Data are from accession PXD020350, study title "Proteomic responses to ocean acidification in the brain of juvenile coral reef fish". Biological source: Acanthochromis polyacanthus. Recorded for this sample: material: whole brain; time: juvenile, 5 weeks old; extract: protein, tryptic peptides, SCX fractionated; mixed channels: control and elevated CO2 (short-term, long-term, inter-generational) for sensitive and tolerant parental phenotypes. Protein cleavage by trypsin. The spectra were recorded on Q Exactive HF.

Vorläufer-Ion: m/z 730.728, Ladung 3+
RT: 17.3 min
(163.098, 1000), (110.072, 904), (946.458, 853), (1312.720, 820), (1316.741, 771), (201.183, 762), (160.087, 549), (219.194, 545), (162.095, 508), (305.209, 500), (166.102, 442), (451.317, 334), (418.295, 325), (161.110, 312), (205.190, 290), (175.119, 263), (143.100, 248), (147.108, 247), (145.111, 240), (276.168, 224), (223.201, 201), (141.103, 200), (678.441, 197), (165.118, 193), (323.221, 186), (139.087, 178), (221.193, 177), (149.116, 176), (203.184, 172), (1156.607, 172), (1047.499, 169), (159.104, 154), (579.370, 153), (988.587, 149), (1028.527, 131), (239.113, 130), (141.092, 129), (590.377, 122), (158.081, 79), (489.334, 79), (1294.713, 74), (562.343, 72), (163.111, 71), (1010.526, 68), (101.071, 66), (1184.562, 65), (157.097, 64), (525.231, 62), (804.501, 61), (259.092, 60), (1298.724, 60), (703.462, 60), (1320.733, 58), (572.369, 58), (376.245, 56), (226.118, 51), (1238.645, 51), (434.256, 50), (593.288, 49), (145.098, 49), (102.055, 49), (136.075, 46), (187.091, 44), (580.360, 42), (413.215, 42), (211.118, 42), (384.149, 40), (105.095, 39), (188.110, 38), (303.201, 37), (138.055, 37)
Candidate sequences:
1. (itraq8)-IATITTTHTPQQSTETR (0.99)
Elemental formula: C85[13C]7H156N27[15N]O33 | Intensity explained: 27% | Bond coverage: 11 of 16 | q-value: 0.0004 | Residues the ladder does not order: P10-Q12, S13-E15
Ion assignments:
101.071,immonium Q
102.055,immonium E
110.072,immonium H
175.119,y(1)
276.168,y(2)
305.209,cleaved tag
418.295,b(1)
489.334,b(2)
572.369,b(3)-H2O
590.377,b(3)
593.288,y(5)
703.462,b(4)
804.501,b(5)
946.458,y(8)
988.587,b(7)-H2O
1047.499,y(9)
1184.562,y(10)